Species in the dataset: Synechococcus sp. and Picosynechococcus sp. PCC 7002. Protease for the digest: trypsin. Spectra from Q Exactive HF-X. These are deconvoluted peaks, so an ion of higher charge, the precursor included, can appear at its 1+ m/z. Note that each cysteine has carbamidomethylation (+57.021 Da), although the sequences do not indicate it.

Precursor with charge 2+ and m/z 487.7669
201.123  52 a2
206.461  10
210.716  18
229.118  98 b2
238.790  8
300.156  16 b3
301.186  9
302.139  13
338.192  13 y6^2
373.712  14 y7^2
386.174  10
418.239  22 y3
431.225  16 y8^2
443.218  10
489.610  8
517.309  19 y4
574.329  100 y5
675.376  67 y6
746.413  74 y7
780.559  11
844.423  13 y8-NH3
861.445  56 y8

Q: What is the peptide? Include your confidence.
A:
- LDATGVKDR (confident, 99%)